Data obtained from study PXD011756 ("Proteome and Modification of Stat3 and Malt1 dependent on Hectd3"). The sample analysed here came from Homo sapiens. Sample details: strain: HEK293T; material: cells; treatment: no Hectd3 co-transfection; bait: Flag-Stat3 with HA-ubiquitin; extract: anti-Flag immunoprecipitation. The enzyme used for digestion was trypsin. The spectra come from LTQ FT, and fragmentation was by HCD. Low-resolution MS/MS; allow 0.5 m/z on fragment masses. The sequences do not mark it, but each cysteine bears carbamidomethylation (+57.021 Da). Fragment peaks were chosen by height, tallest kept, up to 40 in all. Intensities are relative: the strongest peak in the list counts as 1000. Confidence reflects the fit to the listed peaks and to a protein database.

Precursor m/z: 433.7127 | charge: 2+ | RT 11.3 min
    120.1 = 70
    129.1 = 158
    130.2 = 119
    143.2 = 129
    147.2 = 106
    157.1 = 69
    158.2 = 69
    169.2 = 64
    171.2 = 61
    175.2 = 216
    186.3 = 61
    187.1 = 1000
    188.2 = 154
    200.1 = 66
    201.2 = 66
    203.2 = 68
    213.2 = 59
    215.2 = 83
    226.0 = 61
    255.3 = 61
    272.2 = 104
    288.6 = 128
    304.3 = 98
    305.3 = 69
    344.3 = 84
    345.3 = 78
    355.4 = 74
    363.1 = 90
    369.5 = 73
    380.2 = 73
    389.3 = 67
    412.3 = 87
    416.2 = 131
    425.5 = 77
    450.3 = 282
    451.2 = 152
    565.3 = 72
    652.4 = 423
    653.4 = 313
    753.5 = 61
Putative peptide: TISDSTSR
Confidence in the match: 98%
Modifications: none
Chemical formula: C33H59N11O16
Calculated mass: 865.4141 Da
Precursor mass error: -3.8 ppm
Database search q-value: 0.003
Protein's organism: Homo sapiens
Order not fixed by the main ion series: T1-I2, T6-S7
Peak identities:
m/z 187.1: a2
m/z 652.4: y6
m/z 450.3: y4
m/z 175.2: y1
m/z 363.1: y3
m/z 215.2: b2
m/z 565.3: y5
m/z 157.1: y1-H2O
m/z 389.3: a4